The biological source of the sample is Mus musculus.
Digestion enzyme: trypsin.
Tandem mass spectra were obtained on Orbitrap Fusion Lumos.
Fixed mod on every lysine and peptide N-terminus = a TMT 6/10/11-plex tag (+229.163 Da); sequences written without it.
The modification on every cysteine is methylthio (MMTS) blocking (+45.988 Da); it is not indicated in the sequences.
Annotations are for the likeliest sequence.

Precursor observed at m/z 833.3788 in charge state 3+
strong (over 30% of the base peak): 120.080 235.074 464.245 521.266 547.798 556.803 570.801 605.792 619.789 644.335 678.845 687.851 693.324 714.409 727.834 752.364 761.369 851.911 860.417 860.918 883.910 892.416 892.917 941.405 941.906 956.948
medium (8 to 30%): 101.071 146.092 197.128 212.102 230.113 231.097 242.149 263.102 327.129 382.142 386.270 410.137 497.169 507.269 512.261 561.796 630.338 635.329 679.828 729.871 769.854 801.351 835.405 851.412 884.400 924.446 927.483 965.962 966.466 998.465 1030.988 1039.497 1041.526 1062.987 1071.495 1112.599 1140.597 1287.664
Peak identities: 386.270 is b1; 714.409 is b5; 619.789 is b10^2; 693.324 is b11^2; 941.405 is b15^2; 242.149 is y2-H2O; 927.483 is b8-H3PO4; 464.245 is b8-H3PO4^2; 1041.526 is b9-H3PO4; 521.266 is b9-H3PO4^2; 1140.597 is b10-H3PO4; 570.801 is b10-H3PO4^2; 1287.664 is b11-H3PO4; 644.335 is b11-H3PO4^2; 687.851 is b12-H3PO4^2; 727.834 is b12-H2O^2; 761.369 is b13-H3PO4^2; 801.351 is b13-H2O^2; 892.416 is b15-H3PO4^2; 382.142 is FSM(ox) internal; 410.137 is M(ox)FD internal; 497.169 is SM(ox)FD internal; 101.071 is immonium Q; 120.080 is immonium F; 892.917 is b15-H3PO4^2 M+1; 941.906 is b15^2 M+1
Best candidate: RAGAEGS(ph)SNVFSM(ox)FDQTQIQ
Match confidence: 55%
Alternatives: RAGAEGSS(ph)NVFSM(ox)FDQTQIQ 35%
The site of the modification is ambiguous.
Protein: Myosin regulatory light chain 11 (Myl11, P97457)
Protein positions: 9-28
Protein's organism: Mus musculus
Precursor neutral mass: 2497.115 Da